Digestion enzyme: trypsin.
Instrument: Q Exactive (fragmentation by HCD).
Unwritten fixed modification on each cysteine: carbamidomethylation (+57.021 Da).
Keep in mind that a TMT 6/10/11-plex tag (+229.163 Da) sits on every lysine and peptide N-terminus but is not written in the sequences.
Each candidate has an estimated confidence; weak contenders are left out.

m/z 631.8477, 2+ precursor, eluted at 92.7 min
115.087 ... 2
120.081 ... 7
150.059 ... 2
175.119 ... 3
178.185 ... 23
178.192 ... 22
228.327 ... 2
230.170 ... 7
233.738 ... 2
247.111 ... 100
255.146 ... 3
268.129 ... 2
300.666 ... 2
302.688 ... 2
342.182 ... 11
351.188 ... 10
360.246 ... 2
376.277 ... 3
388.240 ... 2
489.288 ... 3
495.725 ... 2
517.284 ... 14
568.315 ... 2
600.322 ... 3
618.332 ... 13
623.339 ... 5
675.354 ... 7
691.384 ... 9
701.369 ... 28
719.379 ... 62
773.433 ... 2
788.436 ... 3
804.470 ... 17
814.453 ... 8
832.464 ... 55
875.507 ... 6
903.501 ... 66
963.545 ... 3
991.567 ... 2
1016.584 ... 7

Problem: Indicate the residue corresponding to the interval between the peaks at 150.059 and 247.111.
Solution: Spacing 97.052 -> proline (P), residue mass 97.053.

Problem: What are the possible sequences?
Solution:
1. GTETTLALPM 99%

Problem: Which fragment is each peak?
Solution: 150.059 (y1), 247.111 (y2), 388.240 (b2), 517.284 (b3), 618.332 (b4), 719.379 (b5), 832.464 (b6), 903.501 (b7), 1016.584 (b8), 600.322 (b4-H2O), 701.369 (b5-H2O), 814.453 (b6-H2O), 360.246 (a2), 489.288 (a3), 691.384 (a5), 804.470 (a6), 875.507 (a7), 623.339 (precursor-NH3++), 230.170 (tag ion)